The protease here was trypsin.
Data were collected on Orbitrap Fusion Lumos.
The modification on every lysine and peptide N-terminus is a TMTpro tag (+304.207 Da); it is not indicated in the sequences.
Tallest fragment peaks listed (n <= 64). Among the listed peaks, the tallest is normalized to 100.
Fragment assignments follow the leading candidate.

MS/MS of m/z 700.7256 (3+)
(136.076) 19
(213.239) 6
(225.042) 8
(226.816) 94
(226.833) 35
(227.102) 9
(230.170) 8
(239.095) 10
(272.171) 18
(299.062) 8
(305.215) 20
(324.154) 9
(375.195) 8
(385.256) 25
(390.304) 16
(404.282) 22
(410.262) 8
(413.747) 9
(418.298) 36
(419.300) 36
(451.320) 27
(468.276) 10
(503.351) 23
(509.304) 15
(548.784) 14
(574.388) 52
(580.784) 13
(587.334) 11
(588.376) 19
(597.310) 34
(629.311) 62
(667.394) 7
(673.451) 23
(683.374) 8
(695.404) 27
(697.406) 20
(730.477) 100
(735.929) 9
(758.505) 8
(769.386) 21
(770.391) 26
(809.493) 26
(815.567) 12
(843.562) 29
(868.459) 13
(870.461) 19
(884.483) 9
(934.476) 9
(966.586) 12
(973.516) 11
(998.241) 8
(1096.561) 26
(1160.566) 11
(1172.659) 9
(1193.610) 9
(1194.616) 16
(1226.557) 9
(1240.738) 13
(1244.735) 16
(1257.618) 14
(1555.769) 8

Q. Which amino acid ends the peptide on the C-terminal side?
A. The residue is arginine (R).

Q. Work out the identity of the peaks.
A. 272.171 -> y_2 +PR; 385.256 -> y_3 +I; 1160.566 -> y_10; 580.784 -> y_10++; 1257.618 -> y_11 +P; 629.311 -> y_11++; 404.282 -> b_1 +V; 503.351 -> b_2 +V; 574.388 -> b_3 +A; 673.451 -> b_4 +V; 730.477 -> b_5 +G; 843.562 -> b_6 +L; 683.374 -> y_6-NH3; 1096.561 -> y_10-CH4SO; 548.784 -> y_10-CH4SO++; 1193.610 -> y_11-CH4SO; 597.310 -> y_11-CH4SO++; 815.567 -> a_6; 324.154 -> int PPE; 305.215 -> intact tag

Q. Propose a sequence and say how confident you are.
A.
1. VVAVGLPPESM(+15.99)SLDIPR (confidence 99%)

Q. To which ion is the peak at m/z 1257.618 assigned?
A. Ion y_11 is the peak at m/z 1257.618: the last 11 residues (PPESMSLDIPR), charge 1+.

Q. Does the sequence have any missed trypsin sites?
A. No missed sites.